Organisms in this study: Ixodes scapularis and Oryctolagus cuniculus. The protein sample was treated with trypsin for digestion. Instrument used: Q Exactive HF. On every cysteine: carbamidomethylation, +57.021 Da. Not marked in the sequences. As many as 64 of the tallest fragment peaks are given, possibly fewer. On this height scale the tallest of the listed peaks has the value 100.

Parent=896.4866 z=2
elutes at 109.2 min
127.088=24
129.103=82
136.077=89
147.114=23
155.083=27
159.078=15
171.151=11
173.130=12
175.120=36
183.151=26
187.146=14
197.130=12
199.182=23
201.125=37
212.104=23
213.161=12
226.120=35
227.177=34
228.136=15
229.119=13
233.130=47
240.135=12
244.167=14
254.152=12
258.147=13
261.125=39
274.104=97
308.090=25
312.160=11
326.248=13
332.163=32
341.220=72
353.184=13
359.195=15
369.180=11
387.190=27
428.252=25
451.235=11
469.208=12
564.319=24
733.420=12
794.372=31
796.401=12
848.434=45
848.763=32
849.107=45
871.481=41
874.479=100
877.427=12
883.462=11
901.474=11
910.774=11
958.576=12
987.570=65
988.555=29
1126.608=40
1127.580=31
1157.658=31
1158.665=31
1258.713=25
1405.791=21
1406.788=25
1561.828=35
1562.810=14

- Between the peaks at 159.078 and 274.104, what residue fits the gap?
  The gap comes to 115.026. The residue that fits is aspartate (D), residue mass 115.027.

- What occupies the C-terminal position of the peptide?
  Lysine, K.

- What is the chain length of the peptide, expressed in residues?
  17 residues.

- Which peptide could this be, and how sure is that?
  SADIFTGILPSVYSPPK, confident, 99%

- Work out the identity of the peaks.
  147.11 y1, 244.17 y2, 341.22 y3, 428.25 y4, 874.48 y8, 987.57 y9, 1157.66 y11, 1258.71 y12, 1405.79 y13, 159.08 b2, 274.10 b3, 387.19 b4, 129.10 y1-H2O, 369.18 b4-H2O, 359.20 a4, 136.08 immonium Y, 1158.67 y11 iso1, 1406.79 y13 iso1

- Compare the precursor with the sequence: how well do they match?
  Taking 896.4800 as the calculated m/z, the error equals +7.4 ppm.

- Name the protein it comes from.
  Alpha-mannosidase (A0A4D5REL5, Ixodes scapularis), residues 225 to 241.

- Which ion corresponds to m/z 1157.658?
  m/z 1157.658, ion y11, the last 11 residues (GILPSVYSPPK), charge 1+.